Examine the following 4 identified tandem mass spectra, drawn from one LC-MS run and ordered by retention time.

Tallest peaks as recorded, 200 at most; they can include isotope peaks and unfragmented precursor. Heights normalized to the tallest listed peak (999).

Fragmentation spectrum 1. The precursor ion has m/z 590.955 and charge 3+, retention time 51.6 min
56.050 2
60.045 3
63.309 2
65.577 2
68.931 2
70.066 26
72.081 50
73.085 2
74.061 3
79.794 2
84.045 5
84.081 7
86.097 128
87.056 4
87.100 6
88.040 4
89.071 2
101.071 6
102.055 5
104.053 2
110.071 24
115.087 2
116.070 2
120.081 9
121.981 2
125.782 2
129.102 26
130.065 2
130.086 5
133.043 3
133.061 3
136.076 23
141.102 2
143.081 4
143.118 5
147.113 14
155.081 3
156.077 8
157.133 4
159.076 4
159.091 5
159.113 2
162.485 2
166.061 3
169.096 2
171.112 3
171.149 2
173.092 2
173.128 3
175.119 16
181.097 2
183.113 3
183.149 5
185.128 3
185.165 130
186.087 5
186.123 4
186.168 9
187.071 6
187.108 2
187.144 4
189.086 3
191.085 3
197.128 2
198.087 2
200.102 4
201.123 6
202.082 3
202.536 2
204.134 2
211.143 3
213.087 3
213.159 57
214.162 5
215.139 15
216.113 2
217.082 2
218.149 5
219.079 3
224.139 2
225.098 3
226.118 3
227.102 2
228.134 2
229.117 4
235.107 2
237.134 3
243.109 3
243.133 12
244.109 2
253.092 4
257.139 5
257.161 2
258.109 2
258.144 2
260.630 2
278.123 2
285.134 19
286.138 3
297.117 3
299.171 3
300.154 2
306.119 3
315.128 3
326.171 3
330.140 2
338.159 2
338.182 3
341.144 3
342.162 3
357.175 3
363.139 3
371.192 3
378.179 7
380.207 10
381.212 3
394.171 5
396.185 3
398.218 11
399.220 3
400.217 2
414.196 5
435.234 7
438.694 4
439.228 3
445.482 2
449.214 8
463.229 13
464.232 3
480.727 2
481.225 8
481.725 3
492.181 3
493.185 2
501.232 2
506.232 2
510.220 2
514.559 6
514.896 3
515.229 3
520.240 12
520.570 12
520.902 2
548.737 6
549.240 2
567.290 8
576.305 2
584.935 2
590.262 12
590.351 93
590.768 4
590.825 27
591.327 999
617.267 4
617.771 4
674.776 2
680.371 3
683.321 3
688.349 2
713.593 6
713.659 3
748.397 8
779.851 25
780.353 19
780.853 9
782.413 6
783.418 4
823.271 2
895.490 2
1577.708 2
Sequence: IVPLDHPDSNYAAC(cam)AK (prob. 0.99)
Marked peaks: 60.045 = Imm-S; 70.066 = Imm-P; 72.081 = Imm-V; 73.085 = Imm-V isotope; 74.061 = y1 2+; 84.081 = Imm-K-NH3; 86.097 = Imm-L/I; 87.056 = Imm-N; 87.100 = Imm-L/I isotope; 88.040 = Imm-D; 110.071 = Imm-H; 115.087 = internal AA-CO; 129.102 = y1-H2O; 130.086 = y1-NH3; 133.043 = Imm-C(cam); 136.076 = Imm-Y; 143.081 = internal AA; 147.113 = y1; 183.149 = internal PL-CO; 185.165 = a2; 186.168 = a2 isotope; 197.128 = internal VP; 201.123 = y2-NH3; 202.082 = internal SN; 211.143 = internal PL; 213.087 = internal PD; 213.159 = b2; 214.162 = b2 isotope; 218.149 = y2; 225.098 = internal DH-CO; 229.117 = internal LD; 235.107 = internal YA; 253.092 = internal DH; 260.630 = y5 2+; 326.171 = internal PLD; 342.162 = y6 2+; 378.179 = y3; 449.214 = y4; 463.229 = internal PLDH; 464.232 = internal PLDH isotope; 520.240 = y14 3+; 520.570 = y14 3+ isotope; 520.902 = y14 3+ 2nd isotope; 548.737 = y10 2+; 549.240 = y10 2+ isotope; 617.267 = y11 2+; 617.771 = y11 2+ isotope; 674.776 = y12 2+; 683.321 = y6; 779.851 = y14 2+; 780.353 = y14 2+ isotope; 780.853 = y14 2+ 2nd isotope

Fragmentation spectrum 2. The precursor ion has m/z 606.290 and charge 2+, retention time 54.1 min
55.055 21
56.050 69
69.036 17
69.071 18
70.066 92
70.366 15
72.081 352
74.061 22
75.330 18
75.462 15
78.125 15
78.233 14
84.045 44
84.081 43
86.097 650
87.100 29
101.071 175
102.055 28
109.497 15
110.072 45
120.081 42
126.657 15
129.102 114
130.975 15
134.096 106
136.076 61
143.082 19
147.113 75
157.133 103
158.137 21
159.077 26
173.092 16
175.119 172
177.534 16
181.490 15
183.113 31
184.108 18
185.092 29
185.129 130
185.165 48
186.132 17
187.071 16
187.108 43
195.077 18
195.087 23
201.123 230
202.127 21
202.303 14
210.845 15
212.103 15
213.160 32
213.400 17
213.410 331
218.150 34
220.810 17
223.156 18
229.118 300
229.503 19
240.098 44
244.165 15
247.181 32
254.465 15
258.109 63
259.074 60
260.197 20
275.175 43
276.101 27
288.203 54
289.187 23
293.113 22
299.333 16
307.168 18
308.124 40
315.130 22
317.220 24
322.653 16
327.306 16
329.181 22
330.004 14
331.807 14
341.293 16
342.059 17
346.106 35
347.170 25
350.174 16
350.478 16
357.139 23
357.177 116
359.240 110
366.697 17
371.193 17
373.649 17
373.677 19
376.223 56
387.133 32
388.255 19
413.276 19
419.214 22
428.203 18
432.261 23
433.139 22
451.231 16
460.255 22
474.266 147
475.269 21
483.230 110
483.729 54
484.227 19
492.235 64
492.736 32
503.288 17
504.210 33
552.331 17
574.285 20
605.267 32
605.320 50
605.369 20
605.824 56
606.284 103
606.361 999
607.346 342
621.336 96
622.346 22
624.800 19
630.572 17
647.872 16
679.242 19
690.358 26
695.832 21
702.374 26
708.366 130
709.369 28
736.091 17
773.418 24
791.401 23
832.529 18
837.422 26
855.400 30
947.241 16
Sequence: VEQM(ox)SFDALR (prob. 0.99)
Marked peaks: 72.081 = Imm-V; 84.045 = Imm-E-H2O; 86.097 = Imm-L/I; 87.100 = Imm-L/I isotope; 101.071 = Imm-Q; 102.055 = Imm-E; 120.081 = Imm-F; 157.133 = internal AL-CO; 158.137 = internal AL-CO isotope; 159.077 = internal DA-CO; 175.119 = y1; 185.129 = internal AL; 186.132 = internal AL isotope; 187.071 = internal DA; 201.123 = a2; 202.127 = a2 isotope; 229.118 = b2; 240.098 = internal EQ-H2O; 258.109 = internal EQ; 276.101 = internal QM(ox); 288.203 = y2; 329.181 = a3; 357.177 = b3; 359.240 = y3; 428.203 = y7 2+; 474.266 = y4; 475.269 = y4 isotope; 483.230 = y8-H2O 2+; 483.729 = y8-H2O 2+ isotope; 484.227 = y8-H2O 2+ 2nd isotope; 492.235 = y8 2+; 492.736 = y8 2+ isotope; 504.210 = b4; 621.336 = y5; 690.358 = y6-H2O; 708.366 = y6; 709.369 = y6 isotope; 791.401 = y7-CH4SO; 855.400 = y7

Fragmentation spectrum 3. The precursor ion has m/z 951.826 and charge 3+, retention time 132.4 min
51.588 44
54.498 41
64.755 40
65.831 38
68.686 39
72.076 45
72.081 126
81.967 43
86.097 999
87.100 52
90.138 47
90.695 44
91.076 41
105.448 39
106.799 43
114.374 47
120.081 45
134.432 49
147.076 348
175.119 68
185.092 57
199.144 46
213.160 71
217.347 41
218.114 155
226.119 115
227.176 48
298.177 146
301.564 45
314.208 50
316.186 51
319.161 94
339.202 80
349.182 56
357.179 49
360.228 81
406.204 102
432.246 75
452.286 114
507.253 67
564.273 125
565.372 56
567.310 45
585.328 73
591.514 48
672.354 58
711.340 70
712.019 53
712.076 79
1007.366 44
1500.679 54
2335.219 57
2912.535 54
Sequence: TTLPTASSPSTLPGAILLSGYNFGTGSSR (prob. 0.90)
Marked peaks: 86.097 = Imm-L/I; 87.100 = Imm-L/I isotope; 120.081 = Imm-F; 175.119 = y1; 185.092 = b2-H2O; 226.119 = internal PGA; 227.176 = internal IL; 298.177 = b3-H2O; 314.208 = internal LLS; 316.186 = b3; 339.202 = internal LPGA; 349.182 = y3; 357.179 = internal PTAS; 406.204 = y4; 452.286 = internal PGAIL; 507.253 = y5; 564.273 = y6; 565.372 = internal PGAILL; 567.310 = b6-H2O; 585.328 = b6; 672.354 = b7; 711.340 = y7

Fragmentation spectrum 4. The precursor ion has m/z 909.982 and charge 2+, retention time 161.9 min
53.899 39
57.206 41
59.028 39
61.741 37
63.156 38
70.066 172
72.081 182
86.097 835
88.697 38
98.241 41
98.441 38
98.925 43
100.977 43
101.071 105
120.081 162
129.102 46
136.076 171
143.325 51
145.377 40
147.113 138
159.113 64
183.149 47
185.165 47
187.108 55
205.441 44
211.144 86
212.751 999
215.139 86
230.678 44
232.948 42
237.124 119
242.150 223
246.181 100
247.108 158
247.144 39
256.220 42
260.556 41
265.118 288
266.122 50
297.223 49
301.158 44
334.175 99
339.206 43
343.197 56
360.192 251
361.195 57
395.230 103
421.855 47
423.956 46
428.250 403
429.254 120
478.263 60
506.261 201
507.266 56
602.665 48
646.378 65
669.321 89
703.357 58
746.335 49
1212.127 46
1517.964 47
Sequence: YTLQYYLDLTDALVK (prob. 0.90)
Marked peaks: 72.081 = Imm-V; 86.097 = Imm-L/I; 101.071 = Imm-Q; 129.102 = y1-H2O; 136.076 = Imm-Y; 147.113 = y1; 237.124 = a2; 246.181 = y2; 247.108 = b2-H2O; 265.118 = b2; 266.122 = b2 isotope; 343.197 = internal TLQ; 360.192 = b3-H2O; 361.195 = b3-H2O isotope; 478.263 = a4; 506.261 = b4; 507.266 = b4 isotope; 646.378 = y6; 669.321 = b5

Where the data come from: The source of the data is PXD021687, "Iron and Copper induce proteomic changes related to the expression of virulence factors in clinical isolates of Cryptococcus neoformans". The biological source of the sample is Cryptococcus neoformans VNI. The study asks how combined iron and copper exposure changes the cytoplasmic proteome of two clinical isolates of Cryptococcus neoformans var. grubii VNI with high and low pathogenicity. Each isolate was grown in minimal medium with or without 50 µM iron plus 500 µM copper, in four biological replicates, and the conditions were compared by label-free quantitative proteomics. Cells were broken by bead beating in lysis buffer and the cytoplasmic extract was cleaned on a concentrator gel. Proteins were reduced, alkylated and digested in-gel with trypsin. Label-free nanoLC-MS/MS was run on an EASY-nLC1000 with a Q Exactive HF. Recorded for this sample: strain: clinical isolate 2807 (VNI); material: cytoplasmic protein extract of yeast cells; medium: minimal medium. Digested with trypsin. The data come from Q Exactive HF.